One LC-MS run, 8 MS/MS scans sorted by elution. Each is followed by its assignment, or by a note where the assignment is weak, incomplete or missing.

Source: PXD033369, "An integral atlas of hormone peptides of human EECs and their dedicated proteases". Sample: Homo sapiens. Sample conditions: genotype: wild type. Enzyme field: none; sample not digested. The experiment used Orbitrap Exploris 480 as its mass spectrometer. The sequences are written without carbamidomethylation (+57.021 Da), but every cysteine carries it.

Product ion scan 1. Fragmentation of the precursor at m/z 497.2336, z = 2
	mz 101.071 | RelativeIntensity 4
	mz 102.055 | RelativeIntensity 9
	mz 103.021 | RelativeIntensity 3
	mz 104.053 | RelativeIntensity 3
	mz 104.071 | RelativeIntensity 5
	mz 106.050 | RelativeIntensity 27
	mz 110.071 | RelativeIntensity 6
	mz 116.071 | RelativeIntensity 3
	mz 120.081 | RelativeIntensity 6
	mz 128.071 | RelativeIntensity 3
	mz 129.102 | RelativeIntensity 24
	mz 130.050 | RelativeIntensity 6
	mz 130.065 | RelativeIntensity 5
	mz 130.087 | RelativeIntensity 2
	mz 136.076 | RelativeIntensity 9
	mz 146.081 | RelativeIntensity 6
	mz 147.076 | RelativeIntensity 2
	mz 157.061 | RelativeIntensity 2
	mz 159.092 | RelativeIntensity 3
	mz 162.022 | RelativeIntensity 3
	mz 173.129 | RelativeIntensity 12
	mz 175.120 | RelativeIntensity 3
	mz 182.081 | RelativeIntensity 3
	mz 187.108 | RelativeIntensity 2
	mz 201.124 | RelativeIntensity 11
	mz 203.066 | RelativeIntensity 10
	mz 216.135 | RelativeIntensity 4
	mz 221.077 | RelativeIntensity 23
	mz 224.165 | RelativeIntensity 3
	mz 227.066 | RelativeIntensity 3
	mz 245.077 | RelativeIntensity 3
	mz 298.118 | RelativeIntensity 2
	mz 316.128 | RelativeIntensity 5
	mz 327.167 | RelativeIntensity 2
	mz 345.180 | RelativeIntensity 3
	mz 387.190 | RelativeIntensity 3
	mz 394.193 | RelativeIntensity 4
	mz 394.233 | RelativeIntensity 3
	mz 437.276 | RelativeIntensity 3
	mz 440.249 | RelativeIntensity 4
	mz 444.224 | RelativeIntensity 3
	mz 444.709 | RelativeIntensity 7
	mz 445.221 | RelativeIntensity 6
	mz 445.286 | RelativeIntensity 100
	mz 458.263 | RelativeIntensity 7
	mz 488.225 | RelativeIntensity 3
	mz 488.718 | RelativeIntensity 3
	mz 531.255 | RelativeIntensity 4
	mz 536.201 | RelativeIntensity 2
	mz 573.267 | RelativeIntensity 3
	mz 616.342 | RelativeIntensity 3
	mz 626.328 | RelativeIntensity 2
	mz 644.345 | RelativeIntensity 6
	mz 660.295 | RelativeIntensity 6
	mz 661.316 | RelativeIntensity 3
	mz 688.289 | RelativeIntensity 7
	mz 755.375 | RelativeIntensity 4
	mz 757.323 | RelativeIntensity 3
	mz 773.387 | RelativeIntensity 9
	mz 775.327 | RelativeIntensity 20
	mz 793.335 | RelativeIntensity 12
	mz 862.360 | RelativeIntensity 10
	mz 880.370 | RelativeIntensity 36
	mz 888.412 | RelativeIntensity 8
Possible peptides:
#1 LSKEWEDS (highly likely)
Molecular formula: C43H64N10O17
Precursor error: +7.6 ppm
From protein: Chromogranin-A (CHGA, P10645)
Protein positions: 332-339
Interpreted peaks:
102.055 imm. E
106.050 y1
159.092 imm. W
173.129 a2
201.124 b2
203.066 y2-18
216.135 int. SK
221.077 y2
227.066 int. ED-18
245.077 int. ED
298.118 int. EW-18
316.128 int. EW
327.167 int. SKE-18
345.180 int. SKE
440.249 b4-18
444.224 int. KEW
444.709 b7^2
458.263 b4
488.225 precursor-18^2
488.718 precursor-17^2
531.255 int. SKEW
536.201 y4
573.267 int. KEWE
616.342 a5
626.328 b5-18
644.345 b5
755.375 b6-18
773.387 b6
775.327 y6-18
793.335 y6
862.360 y7-18
880.370 y7
888.412 b7

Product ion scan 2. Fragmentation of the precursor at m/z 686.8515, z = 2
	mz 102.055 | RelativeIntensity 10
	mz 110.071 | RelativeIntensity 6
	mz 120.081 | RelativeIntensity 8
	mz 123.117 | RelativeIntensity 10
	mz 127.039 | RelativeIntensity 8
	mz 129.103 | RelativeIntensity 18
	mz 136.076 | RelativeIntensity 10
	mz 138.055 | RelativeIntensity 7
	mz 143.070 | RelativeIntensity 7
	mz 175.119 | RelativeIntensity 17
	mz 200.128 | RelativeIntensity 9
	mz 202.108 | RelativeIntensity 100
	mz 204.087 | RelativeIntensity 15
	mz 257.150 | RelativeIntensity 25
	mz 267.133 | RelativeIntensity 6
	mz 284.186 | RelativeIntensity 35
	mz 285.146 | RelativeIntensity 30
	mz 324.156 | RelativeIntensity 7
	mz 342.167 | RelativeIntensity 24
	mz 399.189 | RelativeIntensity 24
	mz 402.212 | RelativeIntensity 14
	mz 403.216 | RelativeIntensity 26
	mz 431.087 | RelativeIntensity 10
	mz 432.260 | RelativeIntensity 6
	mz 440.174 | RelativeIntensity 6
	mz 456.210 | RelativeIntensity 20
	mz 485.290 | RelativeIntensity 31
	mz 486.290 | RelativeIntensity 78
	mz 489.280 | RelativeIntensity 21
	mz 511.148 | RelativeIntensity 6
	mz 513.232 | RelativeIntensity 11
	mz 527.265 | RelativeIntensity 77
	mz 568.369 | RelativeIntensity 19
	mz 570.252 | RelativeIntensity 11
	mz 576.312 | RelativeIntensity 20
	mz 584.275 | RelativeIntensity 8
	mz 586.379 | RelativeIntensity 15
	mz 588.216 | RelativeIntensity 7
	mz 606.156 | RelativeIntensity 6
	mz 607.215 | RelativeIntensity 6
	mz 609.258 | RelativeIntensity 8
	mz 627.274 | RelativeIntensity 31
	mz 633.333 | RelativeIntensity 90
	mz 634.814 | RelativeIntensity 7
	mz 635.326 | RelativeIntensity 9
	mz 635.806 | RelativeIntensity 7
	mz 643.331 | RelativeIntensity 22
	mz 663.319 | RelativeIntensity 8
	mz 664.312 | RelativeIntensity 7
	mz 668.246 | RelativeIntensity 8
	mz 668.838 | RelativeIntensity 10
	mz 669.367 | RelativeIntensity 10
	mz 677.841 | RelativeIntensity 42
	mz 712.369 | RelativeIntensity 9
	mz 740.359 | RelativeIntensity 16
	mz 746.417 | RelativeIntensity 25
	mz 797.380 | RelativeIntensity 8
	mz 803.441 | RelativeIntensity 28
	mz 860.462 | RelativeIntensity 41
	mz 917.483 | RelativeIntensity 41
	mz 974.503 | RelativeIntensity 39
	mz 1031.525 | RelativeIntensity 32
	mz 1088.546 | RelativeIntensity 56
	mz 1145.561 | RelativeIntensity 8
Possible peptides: unknown

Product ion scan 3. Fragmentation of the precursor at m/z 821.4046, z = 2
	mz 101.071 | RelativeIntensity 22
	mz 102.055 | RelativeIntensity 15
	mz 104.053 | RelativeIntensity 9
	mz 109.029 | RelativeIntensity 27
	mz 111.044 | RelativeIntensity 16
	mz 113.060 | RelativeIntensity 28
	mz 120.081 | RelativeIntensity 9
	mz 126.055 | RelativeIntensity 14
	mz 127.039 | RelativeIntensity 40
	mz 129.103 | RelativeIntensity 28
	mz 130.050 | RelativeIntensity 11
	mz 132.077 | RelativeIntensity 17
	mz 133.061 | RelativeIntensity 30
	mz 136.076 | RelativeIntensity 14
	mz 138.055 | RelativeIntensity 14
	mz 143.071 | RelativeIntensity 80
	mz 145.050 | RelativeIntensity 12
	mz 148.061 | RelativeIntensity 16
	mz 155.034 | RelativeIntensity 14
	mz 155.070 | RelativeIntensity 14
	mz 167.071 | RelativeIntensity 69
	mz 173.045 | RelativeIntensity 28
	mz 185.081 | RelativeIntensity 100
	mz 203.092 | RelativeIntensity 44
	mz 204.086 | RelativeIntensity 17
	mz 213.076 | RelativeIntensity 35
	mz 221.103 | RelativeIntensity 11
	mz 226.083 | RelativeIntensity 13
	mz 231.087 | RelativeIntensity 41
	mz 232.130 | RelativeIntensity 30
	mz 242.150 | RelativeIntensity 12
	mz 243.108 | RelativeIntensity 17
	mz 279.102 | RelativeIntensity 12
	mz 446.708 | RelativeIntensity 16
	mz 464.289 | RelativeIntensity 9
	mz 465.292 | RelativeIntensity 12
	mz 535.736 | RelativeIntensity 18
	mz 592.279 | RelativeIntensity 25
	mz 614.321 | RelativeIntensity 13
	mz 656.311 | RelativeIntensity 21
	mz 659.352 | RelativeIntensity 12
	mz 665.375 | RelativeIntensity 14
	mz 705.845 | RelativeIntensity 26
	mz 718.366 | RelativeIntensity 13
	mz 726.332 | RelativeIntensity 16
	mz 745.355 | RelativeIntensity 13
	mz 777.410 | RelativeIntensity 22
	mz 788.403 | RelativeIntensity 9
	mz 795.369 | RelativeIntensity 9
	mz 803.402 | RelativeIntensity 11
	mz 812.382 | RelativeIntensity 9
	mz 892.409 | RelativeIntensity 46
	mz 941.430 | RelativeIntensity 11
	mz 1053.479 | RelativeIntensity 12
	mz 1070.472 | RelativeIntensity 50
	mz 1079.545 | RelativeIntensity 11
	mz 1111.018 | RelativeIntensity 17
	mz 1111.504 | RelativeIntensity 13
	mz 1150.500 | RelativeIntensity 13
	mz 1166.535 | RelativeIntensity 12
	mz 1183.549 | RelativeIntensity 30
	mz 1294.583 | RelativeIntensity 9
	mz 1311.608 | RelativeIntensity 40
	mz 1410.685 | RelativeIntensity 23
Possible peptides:
#1 (-17.03)-QVEKEETNEIQVVN (almost certain)
Molecular formula: C69H112N18O28
Precursor error: +3.2 ppm
From protein: Golgi membrane protein 1 (GOLM1, Q8NBJ4)
Protein positions: 249-262
Interpreted peaks:
101.071 imm. Q
102.055 imm. E
133.061 y1
232.130 y2
535.736 b9^2
592.279 b10^2
656.311 b11^2
705.845 b12^2
726.332 b6
941.430 b8
1070.472 b9
1183.549 b10
1294.583 b11-17
1311.608 b11
1410.685 b12

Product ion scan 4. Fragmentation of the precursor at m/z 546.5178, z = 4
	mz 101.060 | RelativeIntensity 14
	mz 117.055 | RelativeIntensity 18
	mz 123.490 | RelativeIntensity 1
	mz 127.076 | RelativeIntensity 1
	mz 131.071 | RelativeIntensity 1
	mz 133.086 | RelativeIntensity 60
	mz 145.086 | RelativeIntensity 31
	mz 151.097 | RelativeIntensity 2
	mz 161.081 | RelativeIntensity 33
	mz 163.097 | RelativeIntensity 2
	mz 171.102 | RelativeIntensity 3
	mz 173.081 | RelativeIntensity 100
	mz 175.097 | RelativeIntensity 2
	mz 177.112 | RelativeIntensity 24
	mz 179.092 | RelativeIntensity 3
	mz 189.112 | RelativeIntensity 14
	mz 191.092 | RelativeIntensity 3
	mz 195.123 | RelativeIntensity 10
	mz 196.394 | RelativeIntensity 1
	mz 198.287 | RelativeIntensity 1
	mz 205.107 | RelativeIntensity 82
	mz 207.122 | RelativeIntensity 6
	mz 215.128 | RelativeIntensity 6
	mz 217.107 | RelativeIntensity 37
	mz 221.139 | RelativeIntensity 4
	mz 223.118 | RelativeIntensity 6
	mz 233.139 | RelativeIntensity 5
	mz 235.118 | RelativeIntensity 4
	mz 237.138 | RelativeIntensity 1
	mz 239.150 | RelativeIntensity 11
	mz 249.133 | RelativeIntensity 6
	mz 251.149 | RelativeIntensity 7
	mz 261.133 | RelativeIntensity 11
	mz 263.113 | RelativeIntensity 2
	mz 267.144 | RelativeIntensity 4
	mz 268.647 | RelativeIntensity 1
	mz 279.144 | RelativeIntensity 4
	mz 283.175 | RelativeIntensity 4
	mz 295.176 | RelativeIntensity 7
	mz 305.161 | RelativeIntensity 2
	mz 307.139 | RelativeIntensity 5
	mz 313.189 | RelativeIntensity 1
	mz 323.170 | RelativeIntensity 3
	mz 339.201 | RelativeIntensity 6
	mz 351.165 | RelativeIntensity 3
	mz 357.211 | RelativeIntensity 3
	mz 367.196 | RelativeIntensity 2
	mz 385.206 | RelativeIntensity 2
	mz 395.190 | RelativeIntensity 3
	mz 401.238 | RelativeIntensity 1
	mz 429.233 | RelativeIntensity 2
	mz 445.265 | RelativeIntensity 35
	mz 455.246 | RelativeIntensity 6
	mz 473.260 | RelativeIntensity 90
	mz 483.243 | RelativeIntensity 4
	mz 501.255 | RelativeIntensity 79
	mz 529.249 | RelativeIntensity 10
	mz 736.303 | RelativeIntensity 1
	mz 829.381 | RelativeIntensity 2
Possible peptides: unassigned

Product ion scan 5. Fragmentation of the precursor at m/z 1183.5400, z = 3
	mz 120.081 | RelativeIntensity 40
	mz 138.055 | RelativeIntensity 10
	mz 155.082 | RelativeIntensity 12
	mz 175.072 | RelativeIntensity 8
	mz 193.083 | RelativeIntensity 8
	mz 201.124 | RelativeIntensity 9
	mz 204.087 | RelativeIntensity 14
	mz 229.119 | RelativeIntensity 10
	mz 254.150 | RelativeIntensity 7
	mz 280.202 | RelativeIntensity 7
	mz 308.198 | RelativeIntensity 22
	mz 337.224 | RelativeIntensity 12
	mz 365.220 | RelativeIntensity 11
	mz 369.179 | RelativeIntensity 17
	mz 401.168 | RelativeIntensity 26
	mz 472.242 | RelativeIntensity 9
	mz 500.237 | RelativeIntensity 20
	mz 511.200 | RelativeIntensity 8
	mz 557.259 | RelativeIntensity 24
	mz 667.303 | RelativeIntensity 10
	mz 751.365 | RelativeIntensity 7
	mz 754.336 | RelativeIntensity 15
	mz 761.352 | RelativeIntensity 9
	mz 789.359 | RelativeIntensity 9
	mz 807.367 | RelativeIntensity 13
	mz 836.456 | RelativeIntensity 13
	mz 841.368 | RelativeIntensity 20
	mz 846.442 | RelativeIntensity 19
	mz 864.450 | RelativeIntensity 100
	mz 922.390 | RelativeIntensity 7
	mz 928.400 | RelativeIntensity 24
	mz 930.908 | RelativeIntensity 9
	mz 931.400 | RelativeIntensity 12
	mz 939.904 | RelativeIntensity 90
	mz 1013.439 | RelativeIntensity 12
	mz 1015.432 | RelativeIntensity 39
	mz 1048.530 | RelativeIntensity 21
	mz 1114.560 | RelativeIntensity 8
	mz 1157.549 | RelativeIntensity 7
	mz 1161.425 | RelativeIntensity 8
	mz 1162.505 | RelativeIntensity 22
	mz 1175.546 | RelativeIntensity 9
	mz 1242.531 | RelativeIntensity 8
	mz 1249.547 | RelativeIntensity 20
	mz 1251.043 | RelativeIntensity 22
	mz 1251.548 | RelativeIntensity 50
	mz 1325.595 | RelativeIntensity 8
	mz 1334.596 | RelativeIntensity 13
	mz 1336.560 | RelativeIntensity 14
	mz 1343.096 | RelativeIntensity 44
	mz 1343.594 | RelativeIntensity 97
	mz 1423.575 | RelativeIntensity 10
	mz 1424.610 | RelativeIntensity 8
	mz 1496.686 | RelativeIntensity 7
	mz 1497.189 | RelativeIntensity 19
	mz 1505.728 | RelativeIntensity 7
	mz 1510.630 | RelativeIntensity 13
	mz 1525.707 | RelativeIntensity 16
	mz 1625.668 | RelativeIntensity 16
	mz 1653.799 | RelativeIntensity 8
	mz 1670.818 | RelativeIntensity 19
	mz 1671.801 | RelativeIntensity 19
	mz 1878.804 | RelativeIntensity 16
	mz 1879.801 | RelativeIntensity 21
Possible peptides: unknown

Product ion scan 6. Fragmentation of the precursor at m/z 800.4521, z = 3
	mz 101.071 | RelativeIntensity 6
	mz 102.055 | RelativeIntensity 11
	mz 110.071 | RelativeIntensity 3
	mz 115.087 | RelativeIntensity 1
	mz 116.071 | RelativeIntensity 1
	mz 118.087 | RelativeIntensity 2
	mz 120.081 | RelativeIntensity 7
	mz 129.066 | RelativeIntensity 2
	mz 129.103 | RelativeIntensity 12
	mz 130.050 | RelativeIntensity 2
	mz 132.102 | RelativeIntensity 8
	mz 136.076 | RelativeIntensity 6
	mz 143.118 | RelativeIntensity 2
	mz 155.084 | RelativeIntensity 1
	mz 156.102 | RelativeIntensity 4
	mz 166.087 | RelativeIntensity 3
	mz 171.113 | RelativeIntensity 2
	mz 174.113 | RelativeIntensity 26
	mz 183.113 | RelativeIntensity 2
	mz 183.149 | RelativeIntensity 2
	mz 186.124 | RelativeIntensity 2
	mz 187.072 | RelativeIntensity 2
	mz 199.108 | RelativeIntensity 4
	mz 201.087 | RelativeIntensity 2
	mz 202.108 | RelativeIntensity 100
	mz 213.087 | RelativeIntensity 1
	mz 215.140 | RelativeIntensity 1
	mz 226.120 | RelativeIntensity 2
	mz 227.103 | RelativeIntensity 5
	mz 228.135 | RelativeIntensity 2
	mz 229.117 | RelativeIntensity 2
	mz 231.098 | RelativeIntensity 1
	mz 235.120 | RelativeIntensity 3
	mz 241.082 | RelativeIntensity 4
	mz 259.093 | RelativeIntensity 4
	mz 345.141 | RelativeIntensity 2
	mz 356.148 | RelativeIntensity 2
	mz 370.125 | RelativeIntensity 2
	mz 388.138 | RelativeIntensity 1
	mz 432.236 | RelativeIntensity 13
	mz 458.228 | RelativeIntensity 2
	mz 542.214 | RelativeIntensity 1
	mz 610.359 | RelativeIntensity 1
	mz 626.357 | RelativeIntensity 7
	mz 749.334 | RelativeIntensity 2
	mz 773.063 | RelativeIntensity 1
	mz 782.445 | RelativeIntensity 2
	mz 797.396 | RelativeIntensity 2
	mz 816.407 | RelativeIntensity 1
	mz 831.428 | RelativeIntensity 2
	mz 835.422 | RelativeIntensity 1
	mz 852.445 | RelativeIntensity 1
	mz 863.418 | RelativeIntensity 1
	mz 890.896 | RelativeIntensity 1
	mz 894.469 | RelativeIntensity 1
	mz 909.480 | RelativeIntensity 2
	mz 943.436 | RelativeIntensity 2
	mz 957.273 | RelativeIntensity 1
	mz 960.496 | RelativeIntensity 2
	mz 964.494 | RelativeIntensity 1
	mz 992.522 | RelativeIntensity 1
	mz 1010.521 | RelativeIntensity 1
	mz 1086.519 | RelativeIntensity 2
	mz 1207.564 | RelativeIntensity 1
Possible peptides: none found

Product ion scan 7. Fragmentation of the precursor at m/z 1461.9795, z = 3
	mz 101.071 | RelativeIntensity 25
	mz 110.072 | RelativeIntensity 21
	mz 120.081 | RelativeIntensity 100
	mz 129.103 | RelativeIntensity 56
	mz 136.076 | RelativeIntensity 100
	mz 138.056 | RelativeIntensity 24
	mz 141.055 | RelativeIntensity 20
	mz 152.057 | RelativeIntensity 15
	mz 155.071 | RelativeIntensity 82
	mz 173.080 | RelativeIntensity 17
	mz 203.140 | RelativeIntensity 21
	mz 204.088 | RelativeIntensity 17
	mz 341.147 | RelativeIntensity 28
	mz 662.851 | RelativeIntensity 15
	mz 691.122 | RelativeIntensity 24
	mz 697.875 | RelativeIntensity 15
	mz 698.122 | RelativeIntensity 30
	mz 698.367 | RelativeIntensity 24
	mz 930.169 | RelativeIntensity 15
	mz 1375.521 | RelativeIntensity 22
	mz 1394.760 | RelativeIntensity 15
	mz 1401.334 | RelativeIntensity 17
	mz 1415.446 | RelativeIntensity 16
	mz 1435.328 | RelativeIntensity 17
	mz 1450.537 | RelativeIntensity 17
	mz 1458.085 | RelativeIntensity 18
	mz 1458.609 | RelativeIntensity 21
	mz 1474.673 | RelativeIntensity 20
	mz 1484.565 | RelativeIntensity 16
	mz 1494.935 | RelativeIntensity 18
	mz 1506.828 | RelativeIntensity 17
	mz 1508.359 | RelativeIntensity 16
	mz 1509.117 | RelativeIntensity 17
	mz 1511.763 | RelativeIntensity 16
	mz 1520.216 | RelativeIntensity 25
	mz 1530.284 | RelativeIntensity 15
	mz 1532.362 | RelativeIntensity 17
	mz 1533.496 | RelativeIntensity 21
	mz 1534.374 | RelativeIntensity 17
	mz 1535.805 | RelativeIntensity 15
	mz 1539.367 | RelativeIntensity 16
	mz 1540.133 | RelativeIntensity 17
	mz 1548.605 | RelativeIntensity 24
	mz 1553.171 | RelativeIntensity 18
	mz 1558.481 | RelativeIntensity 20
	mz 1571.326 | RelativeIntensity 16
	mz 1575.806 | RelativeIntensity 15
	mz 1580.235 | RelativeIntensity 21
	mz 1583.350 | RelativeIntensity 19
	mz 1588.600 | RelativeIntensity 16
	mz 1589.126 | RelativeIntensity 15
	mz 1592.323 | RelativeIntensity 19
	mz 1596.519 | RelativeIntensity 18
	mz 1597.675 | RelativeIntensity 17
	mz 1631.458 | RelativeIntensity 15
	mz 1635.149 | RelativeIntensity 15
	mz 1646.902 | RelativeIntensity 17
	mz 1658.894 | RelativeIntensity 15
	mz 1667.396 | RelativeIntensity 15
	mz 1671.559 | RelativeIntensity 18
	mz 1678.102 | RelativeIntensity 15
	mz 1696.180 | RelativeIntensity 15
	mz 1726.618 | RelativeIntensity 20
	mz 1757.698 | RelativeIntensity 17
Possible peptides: not identified

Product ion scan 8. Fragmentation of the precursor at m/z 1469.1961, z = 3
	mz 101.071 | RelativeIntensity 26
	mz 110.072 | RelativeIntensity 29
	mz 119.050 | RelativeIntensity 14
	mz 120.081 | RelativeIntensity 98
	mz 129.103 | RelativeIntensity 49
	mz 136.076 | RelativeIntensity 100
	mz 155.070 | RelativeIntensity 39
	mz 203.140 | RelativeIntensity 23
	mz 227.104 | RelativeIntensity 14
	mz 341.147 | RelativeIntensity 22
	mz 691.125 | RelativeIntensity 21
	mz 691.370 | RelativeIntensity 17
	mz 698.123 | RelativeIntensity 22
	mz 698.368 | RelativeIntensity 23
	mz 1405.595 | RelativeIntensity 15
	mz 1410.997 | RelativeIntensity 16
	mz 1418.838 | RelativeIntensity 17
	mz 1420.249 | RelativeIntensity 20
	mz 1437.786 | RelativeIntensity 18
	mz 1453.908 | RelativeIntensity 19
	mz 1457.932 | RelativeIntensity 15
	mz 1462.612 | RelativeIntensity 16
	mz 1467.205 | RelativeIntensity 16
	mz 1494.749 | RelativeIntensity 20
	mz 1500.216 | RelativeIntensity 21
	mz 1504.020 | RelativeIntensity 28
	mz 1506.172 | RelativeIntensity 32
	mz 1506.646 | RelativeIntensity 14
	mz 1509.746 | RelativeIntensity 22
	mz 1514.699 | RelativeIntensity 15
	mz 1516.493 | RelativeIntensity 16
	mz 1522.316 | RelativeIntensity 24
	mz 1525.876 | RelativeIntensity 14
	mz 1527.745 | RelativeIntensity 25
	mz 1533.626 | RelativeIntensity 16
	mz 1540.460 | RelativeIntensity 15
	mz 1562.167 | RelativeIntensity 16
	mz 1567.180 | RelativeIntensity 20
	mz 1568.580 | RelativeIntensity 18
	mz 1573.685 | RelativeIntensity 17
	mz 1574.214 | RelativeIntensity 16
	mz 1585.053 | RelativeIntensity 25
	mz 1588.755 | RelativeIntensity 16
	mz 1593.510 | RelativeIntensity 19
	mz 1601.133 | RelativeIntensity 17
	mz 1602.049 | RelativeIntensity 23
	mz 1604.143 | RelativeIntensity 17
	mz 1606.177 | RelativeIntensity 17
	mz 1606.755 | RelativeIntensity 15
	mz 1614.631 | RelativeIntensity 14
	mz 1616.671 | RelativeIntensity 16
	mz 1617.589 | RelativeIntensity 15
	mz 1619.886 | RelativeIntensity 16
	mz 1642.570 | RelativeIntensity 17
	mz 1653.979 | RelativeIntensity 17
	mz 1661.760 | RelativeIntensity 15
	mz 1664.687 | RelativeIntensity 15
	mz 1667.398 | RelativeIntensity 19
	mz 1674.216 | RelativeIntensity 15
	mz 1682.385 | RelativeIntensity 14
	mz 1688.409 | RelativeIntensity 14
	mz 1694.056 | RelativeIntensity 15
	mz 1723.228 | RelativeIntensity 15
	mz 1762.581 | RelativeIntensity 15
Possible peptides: not identified